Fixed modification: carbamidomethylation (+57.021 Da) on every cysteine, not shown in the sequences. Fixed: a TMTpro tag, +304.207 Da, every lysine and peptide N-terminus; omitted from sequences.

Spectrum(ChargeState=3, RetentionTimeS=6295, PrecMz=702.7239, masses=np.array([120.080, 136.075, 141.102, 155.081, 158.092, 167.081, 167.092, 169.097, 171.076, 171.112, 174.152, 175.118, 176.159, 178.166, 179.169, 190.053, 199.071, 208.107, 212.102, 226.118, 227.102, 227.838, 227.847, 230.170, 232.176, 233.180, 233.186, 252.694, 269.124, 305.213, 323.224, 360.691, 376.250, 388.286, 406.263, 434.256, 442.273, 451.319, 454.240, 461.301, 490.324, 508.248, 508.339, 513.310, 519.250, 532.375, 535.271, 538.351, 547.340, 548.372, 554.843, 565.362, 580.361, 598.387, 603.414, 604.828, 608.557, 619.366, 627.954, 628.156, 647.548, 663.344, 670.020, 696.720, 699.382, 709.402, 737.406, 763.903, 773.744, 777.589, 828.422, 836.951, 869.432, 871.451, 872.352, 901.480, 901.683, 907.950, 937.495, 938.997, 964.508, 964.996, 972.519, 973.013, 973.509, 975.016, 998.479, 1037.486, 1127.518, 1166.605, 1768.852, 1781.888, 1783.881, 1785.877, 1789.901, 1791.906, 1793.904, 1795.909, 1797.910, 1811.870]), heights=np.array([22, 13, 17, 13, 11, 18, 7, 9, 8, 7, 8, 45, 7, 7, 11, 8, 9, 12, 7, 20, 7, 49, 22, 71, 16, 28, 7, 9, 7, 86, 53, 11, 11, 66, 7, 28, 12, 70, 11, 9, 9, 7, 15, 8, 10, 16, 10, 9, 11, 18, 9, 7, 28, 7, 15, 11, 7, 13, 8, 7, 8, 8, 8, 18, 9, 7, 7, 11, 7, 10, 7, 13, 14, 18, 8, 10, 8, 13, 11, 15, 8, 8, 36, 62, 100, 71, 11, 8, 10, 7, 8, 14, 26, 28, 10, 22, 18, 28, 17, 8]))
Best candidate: ELKEECEEK
Assignment confidence: very strong, 99%
Modified residues: only the fixed ones
Molecular formula: C72[13C]21H155N15[15N]6O30S
Precursor mass error: +0.1 ppm
Share of listed intensity explained: 20%
From protein: Rho-associated protein kinase 2 (ROCK2, O75116)
Protein positions: 882-890
Precursor neutral mass: 2105.150 Da
Order not fixed by the main ion series: none
What each peak is:
intact tag	305.21
y(1)	451.32
b(1)	434.26
y(2)	580.36
precursor-H2O^3	696.72
y(4)	869.43
b(5)^2	619.37
y(8)^2	836.95
b(2)	547.34
y(5)	998.48
b(7)^2	763.90
y(6)	1127.52
b(3)^2	490.32
b(4)^2	554.84
b(6)^2	699.38
y(3)	709.40
a(1)	406.26
b(8)^2	828.42

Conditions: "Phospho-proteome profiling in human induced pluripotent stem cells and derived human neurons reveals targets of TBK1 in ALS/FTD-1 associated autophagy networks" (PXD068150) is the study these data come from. The sample material stems from Homo sapiens. Recorded for this sample: method: TMTpro 18-plex, Orbitrap HCD MS2. The sample was digested using trypsin. Dissociation method: HCD.